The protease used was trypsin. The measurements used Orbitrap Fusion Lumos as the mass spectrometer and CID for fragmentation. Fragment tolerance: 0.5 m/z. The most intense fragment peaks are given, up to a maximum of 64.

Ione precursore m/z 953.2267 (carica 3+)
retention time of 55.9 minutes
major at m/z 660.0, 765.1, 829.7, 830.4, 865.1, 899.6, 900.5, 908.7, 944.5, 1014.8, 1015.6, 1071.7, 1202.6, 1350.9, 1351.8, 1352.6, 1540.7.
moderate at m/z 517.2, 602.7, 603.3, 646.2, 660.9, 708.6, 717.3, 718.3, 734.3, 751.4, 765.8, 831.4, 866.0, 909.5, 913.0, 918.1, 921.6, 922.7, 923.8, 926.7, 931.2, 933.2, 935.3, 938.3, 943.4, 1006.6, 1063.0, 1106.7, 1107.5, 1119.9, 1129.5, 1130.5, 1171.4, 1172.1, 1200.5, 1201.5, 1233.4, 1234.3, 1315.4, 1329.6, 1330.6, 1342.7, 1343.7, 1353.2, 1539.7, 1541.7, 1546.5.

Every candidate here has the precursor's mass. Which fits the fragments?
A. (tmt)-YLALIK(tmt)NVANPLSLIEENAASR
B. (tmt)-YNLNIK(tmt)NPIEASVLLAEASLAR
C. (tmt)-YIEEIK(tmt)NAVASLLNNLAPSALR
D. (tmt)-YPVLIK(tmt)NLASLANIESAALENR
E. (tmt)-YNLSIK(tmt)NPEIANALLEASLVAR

(tmt)-YNLNIK(tmt)NPIEASVLLAEASLAR (B).

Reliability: high, 99%
Assignments: 517.2 y5 | 646.2 y6 | 717.3 y7 | 830.4 y8 | 943.4 y9 | 1129.5 y11 | 1200.5 y12 | 1329.6 y13 | 1539.7 y15 | 1119.9 y19++ | 1233.4 y21++ | 734.3 b4 | 602.7 b6++ | 660.0 b7++ | 708.6 b8++ | 765.1 b9++ | 829.7 b10++ | 865.1 b11++ | 908.7 b12++ | 1014.8 b14++ | 1106.7 b16++ | 1171.4 b17++ | 1342.7 b21++ | 899.6 b12-H2O++ | 831.4 y8 M+1 | 1201.5 y12 M+1